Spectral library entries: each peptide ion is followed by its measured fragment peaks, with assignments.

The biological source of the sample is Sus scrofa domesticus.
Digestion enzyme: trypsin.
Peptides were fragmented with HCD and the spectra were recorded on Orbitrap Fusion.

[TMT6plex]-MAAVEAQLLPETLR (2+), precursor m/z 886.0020
230.170:100 "cleaved tag",
503.284:30 "b3+",
361.210:29 "b1+",
376.275:26,
173.489:26,
731.395:23 "b5+",
930.489:23 "b7+",
329.238:23,
432.247:21 "b2+",
175.119:20 "y1+",
549.322:17,
615.345:17 "y5+",
602.352:16 "b4+",
301.243:15,
173.499:14,
1040.607:13 "y9+",
1043.571:13 "b8+",
1169.648:13 "y10+",
333.215:12 "a1+",
389.250:12 "y3+",
248.180:12,
802.430:11 "b6+",
492.302:10,
1410.789:10 "y13+",
598.321:10 "y5-NH3+",
1616.885:10,
668.382:9,
990.577:9,
1339.753:8 "y12+",
1268.716:8 "y11+",
1109.639:8,
806.460:8,
1615.883:8,
662.405:8,
1613.875:8,
328.150:8 "PET internal",
505.318:8,
781.463:7,
728.430:7 "y6+",
852.499:7,
1103.662:6,
1156.657:6 "b9+",
173.149:6,
227.102:6 "PE internal",
188.159:6,
919.540:6,
841.511:6 "y7+",
673.369:6,
1442.800:5,
786.451:5,
404.252:5 "a2+",
110.071:5,
877.499:5,
634.412:5,
136.076:5,
401.720:5,
464.307:5,
120.081:4,
475.289:4 "a3+",
159.091:4,
416.156:4,
719.428:4,
186.152:4,
969.569:4 "y8+"
Certainty: firm, 99%

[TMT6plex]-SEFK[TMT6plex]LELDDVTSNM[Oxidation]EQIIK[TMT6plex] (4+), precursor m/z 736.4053
288.203:100,
376.275:42 "y1+",
489.359:38 "y2+",
768.419:24 "b9++",
175.119:18,
230.170:15 "cleaved tag",
120.081:12 "imm F",
602.442:11 "y3+",
448.207:10,
158.117:10,
817.953:10 "b10++",
333.181:8,
814.448:8,
271.176:8,
173.490:7,
710.907:6 "b8++",
969.014:6 "b13++",
617.417:6,
248.180:6,
868.476:6 "b11++",
370.160:6,
596.852:5 "b6++",
730.500:5 "y4+",
257.076:5,
158.092:5,
201.123:5,
523.344:4,
731.460:4,
239.066:4,
386.203:3,
960.009:3 "b13-H2O++",
767.920:3,
136.076:3,
197.128:3,
242.150:3,
173.499:3,
708.422:3,
902.987:3 "b12-H2O++",
859.471:3 "b11-H2O++",
862.499:3,
388.171:3,
690.363:2,
817.427:2,
821.507:2,
102.055:2 "imm E",
893.982:2,
156.113:2,
244.092:2,
159.092:2,
560.395:2,
447.313:2,
859.543:2 "y5+",
403.230:2,
713.475:2 "y4-NH3+",
230.113:2,
173.128:2,
594.379:2,
911.992:2 "b12++",
653.393:2 "b7++",
846.458:2,
674.352:2,
104.053:2 "imm M",
229.118:2,
240.097:2
Certainty: firm, 99%

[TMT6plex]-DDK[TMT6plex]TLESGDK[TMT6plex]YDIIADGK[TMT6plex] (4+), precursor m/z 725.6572
685.699:100 "b12+++",
230.170:81 "cleaved tag",
433.297:62 "y2+",
619.361:44 "y4+",
248.181:41,
914.832:40,
376.276:31 "y1+",
845.528:27 "y6+",
710.371:24 "b9++",
548.324:24 "y3+",
723.393:22 "b13+++",
732.445:21 "y5+",
460.224:21 "b2+",
693.406:20,
949.983:18,
823.443:17 "b16+++ iso1",
914.497:17,
580.832:17 "b6++",
661.405:17,
740.941:15 "y9++",
721.403:14 "p-NH3++++",
345.197:14 "b1+",
175.119:14,
761.423:14 "b14+++ iso1",
949.481:12,
685.366:12,
110.071:11,
1028.045:11 "b12++",
960.550:11 "y7+",
710.169:11,
823.110:10 "b16+++",
149.553:9,
149.564:9,
761.090:9 "b14+++",
814.133:8 "y16+++",
852.810:8,
1006.524:8,
720.389:8,
890.820:8,
692.914:7,
653.365:7,
694.419:7,
459.768:7 "b4++",
948.982:7,
516.311:7 "b5++",
1293.178:7,
935.503:7,
870.479:7 "y12++",
473.329:7,
176.160:7,
136.076:7 "imm Y",
1010.031:6,
502.313:6,
909.155:6,
173.149:6,
1008.524:6,
175.156:6,
721.657:6 "p-NH3++++ iso1",
188.159:6,
593.003:6 "b10+++",
529.320:6,
721.156:6 "p-H2O++++",
941.478:6,
504.335:6
Certainty: firm, 99%

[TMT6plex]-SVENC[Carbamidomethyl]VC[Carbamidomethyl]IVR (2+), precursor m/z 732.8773
230.170:100 "cleaved tag",
248.181:77,
175.119:58 "y1+",
173.496:48,
1307.617:41,
376.275:30,
920.441:28 "y7+",
819.384:27 "b5+",
317.202:27 "b1+",
1078.479:26 "b7+",
508.290:25,
247.129:24,
918.452:21 "b6+",
545.312:18 "b3+",
318.166:18,
464.774:17,
1306.621:15,
110.071:15,
1050.484:15 "a7+",
1148.549:15 "y9+",
1049.481:14 "y8+",
659.353:14 "b4+",
1015.567:14,
723.876:14 "p-H2O++",
1235.577:13,
133.043:13 "imm C(cam)",
188.160:13,
416.270:12 "b2+",
687.873:12,
289.207:12 "a1+",
791.389:12 "a5+",
388.275:12 "a2+",
1118.614:12,
184.097:12,
687.371:11,
724.365:11 "p-NH3++",
499.284:10,
257.161:10 "y2-NH3+",
414.226:10,
338.695:10,
728.375:10,
490.318:9,
988.482:9,
1291.616:9,
173.486:9,
447.312:9,
987.474:8,
530.273:8 "y4-NH3+",
364.692:8,
158.092:8 "y1-NH3+",
410.196:8,
173.149:8,
429.257:8,
806.398:7 "y6+",
1289.603:7,
890.460:7 "a6+",
376.716:7,
637.344:7,
186.153:7,
1292.604:7,
176.159:7,
246.127:7,
1021.012:7,
564.804:7
Certainty: firm, 99%